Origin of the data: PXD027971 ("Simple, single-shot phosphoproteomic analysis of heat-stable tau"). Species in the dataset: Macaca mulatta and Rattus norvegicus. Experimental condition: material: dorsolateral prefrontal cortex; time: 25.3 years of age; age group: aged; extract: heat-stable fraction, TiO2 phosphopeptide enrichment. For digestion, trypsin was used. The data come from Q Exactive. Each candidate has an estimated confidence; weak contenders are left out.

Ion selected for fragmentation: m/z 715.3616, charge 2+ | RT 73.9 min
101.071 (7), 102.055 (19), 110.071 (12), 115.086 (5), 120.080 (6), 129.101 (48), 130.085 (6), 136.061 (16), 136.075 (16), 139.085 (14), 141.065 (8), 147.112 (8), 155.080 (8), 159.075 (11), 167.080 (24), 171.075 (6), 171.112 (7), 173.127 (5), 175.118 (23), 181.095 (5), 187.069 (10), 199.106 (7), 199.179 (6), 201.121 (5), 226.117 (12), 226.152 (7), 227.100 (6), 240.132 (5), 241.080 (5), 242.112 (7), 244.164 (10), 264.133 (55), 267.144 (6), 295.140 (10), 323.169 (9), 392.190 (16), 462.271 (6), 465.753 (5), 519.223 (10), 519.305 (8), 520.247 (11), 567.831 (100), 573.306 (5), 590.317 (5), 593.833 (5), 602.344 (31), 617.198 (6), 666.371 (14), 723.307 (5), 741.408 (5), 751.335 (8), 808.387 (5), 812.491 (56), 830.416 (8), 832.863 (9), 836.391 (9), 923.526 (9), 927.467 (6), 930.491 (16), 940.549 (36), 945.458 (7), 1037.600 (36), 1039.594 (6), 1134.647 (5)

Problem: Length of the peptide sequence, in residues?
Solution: The peptide is 13 residues long.

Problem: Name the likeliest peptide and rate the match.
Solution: AGS(+79.97)PPQPLGELKR - 0.99

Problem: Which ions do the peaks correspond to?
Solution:
175.118	y1+
812.491	y7+
940.549	y8+
1037.600	y9+
519.305	y9++
1134.647	y10+
567.831	y10++
923.526	y8-NH3+
462.271	y8-NH3++
602.344	y11-H3PO4++
295.140	b4-H3PO4+
392.190	b5-H3PO4+
520.247	b6-H3PO4+
101.071	a2+
666.371	precursor-H3PO4++
159.075	GE-CO internal
171.112	LG internal
187.069	GE internal
226.117	PQ internal
323.169	PPQ internal
102.055	imm E